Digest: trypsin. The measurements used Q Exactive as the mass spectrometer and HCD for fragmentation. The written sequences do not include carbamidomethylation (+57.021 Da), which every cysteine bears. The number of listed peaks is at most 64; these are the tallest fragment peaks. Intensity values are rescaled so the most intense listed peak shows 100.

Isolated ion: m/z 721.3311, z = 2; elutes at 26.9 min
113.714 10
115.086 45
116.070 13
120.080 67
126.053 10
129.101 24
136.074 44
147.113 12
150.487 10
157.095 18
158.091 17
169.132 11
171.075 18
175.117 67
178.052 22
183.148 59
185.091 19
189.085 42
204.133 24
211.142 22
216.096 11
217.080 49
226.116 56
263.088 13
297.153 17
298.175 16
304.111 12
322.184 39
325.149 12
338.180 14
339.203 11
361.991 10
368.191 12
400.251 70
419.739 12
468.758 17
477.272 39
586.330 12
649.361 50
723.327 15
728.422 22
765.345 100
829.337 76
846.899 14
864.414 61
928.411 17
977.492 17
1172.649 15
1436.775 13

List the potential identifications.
{"SESPLVGTGM[Oxidation]EYR": 0.99}

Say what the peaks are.
136.074 is imm. Y; 158.091 is y1-NH3+; 175.117 is y1+; 189.085 is a2+; 216.096 is internal GTG; 217.080 is b2+; 298.175 is internal SPL; 304.111 is b3+; 338.180 is y2+; 765.345 is y7-CH4SO+; 829.337 is y7+; 864.414 is y8-CH4SO+; 928.411 is y8+; 977.492 is y9-CH4SO+

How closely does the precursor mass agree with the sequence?
Taking 721.3350 as the calculated m/z, the error equals -5.4 ppm.

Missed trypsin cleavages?
No missed sites.

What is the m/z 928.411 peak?
The ion y8+ gives the peak at m/z 928.411; it corresponds to the last 8 residues (VGTGMEYR), charge 1+.

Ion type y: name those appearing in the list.
y1, y2, y7 and y8.